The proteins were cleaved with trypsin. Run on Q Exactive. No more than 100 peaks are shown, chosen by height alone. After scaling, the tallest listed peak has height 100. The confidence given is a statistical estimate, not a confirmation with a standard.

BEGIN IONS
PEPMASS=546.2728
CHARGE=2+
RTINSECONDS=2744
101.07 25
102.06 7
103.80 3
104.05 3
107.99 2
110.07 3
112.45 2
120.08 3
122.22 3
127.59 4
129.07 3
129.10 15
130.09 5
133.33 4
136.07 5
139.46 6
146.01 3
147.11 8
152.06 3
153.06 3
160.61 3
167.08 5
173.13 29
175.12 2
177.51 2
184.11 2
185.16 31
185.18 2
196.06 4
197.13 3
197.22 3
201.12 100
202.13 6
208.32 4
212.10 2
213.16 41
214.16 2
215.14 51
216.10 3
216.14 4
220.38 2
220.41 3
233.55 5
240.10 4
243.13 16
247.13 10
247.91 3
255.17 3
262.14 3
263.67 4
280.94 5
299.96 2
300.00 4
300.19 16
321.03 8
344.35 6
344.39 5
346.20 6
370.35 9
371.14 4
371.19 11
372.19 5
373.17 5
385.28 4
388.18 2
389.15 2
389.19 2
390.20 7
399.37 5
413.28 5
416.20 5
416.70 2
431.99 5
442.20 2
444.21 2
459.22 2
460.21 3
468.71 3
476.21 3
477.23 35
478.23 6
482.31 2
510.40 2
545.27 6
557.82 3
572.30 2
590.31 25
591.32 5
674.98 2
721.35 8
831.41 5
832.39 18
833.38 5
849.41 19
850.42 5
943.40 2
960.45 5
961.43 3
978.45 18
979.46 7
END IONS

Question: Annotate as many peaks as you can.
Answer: 147.11 y1 +K; 262.14 y2 +D; 390.20 y3 +Q; 477.23 y4 +S; 590.31 y5 +L; 721.35 y6 +M; 849.41 y7 +Q; 978.45 y8 +E; 243.13 b2 +IE; 371.19 b3 +Q; 129.10 y1-H2O; 130.09 y1-NH3; 372.19 y3-H2O; 373.17 y3-NH3; 459.22 y4-H2O; 460.21 y4-NH3; 572.30 y5-H2O; 831.41 y7-H2O; 832.39 y7-NH3; 416.20 y7-H2O(2+); 960.45 y8-H2O; 961.43 y8-NH3; 215.14 a2; 371.14 int. EQM-H2O; 389.15 int. EQM; 444.21 int. LSQD; 101.07 immonium Q; 102.06 immonium E; 104.05 immonium M; 216.14 a2 13C; 416.70 y7-H2O(2+) 13C; 478.23 y4 13C; 591.32 y5 13C; 850.42 y7 13C; 979.46 y8 13C

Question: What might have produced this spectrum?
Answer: IEQMLSQDK (near certain, 99%)

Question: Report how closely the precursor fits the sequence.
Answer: m/z calculated: 546.2737. Resulting error: -1.7 ppm.